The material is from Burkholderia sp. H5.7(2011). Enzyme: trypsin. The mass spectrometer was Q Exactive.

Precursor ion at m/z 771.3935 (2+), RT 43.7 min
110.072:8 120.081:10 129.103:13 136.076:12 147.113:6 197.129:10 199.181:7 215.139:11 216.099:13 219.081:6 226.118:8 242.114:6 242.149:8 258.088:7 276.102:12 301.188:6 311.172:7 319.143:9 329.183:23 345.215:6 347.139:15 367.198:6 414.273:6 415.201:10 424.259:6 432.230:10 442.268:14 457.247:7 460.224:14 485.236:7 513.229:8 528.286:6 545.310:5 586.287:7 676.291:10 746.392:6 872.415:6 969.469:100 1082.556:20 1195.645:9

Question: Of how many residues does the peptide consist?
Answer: The peptide is 14 residues long.

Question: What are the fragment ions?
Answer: 120.081 is imm F | 129.103 is y1-H2O | 136.076 is imm Y | 147.113 is y1 | 216.099 is internal SGA | 219.081 is b2 | 242.149 is internal GAL | 258.088 is b3-H2O | 276.102 is b3 | 319.143 is a4 | 329.183 is internal SGAL | 347.139 is b4 | 432.230 is a5 | 457.247 is y3 | 460.224 is b5 | 485.236 is y8 2+ | 513.229 is internal PSAQE | 586.287 is y4 | 676.291 is internal PSAQEY | 872.415 is y7 | 969.469 is y8 | 1082.556 is y9 | 1195.645 is y10

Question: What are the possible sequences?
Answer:
  MSGALLPSAQEYFK - confident

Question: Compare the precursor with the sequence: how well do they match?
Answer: With a calculated m/z of 771.3871, the error comes to +8.3 ppm.

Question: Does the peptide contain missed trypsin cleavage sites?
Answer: No site was missed.

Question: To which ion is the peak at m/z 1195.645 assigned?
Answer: The signal at m/z 1195.645 is annotated y10: the last 10 residues (LLPSAQEYFK), charge 1+.